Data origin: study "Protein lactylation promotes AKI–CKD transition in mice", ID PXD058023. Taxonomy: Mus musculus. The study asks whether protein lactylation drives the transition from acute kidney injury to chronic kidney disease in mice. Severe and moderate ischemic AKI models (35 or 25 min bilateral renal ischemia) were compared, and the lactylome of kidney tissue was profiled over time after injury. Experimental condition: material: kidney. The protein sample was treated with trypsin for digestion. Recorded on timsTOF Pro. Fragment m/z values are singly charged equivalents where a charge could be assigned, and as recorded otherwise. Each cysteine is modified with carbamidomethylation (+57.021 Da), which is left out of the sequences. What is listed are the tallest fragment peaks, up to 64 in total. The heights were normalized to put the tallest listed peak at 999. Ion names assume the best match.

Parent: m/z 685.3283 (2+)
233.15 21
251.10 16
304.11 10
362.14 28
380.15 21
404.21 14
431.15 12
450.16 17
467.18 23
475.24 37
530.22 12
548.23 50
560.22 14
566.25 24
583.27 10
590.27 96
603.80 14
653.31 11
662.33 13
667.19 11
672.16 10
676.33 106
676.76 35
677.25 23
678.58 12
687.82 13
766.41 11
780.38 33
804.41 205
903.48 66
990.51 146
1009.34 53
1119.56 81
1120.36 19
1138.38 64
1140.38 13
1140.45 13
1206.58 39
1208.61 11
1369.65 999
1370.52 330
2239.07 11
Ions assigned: 404.21 y3, 475.24 y4, 590.27 y5, 804.41 y6, 903.48 y7, 990.51 y8, 1119.56 y9, 1206.58 y10, 603.80 y10^2, 251.10 b2, 380.15 b3, 467.18 b4, 566.25 b5, 780.38 b6, 362.14 b3-H2O, 548.23 b5-H2O, 676.33 precursor-H2O^2, 1369.65 precursor
Rank 1: YSESVK(hib)DAQEK
Certainty: fairly high
Also possible: none close
Calculated monoisotopic mass: 1368.6409 Da; Precursor mass error: +0.8 ppm; Explained intensity: 73%; Cleavages seen: 8 of 10; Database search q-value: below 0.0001; Taxon: Mus musculus; Measured neutral mass: 1368.642 Da